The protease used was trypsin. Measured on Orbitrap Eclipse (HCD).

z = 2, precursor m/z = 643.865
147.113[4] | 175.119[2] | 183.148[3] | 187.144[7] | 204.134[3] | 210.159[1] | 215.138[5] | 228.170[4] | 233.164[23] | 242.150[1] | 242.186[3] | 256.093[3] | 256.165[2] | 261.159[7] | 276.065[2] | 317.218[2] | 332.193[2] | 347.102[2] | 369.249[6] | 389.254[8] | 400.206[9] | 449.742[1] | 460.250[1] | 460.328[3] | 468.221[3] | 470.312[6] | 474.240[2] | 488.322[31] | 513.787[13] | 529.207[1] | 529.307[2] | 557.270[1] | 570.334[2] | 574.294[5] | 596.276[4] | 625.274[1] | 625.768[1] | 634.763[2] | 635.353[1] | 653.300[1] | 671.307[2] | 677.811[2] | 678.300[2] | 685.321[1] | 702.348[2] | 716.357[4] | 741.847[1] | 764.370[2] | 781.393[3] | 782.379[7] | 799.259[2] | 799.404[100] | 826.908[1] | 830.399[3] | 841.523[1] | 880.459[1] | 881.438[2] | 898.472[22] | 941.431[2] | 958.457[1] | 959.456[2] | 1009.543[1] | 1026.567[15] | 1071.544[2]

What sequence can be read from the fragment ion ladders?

Neutral mass 1285.715 Da (precursor m/z 643.865, 2+).

y ladder as read from the C-terminus, with water plus a proton (19.018) as the base:
y1 147.113: +128.095 = K
y2 204.134: +57.021 = G
y3 332.193: +128.059 = Q
y4 460.250: +128.057 = Q
y5 574.294: +114.044 = N
y6 702.348: +128.054 = Q
y7 799.404: +97.056 = P
y8 898.472: +99.068 = V
y9 1026.567: +128.095 = K
MH+ exceeds the last y ion by 260.16, corresponding to tentatively F + L/I, order unknown

The b ladder begins at 1.007 (a proton) and is read from the N-terminus:
b2 261.159: +260.152 = tentatively F + L/I, order unknown
b3 389.254: +128.095 = K
b4 488.322: +99.068 = V

The steps fix [260.152]KVPQNQQGK, where a mass stands for residues that they leave open.

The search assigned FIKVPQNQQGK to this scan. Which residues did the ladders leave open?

260.152: FI, 260.152 by calculation
Whole peptide: calculated 1285.714 Da, measured 1285.715.

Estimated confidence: high
Assignments: 147.113 (y1); 204.134 (y2); 332.193 (y3); 460.250 (y4); 574.294 (y5); 702.348 (y6); 799.404 (y7); 400.206 (y7^2); 898.472 (y8); 449.742 (y8^2); 1026.567 (y9); 513.787 (y9^2); 570.334 (y10^2); 261.159 (b2); 389.254 (b3); 488.322 (b4); 557.270 (y5-NH3); 685.321 (y6-NH3); 782.379 (y7-NH3); 881.438 (y8-NH3); 1009.543 (y9-NH3); 470.312 (b4-H2O); 233.164 (a2); 460.328 (a4); 635.353 (parent-NH3^2); 228.170 (internal KV); 242.186 (internal IK); 468.221 (internal PQNQ); 596.276 (internal PQNQQ); 653.300 (internal PQNQQG)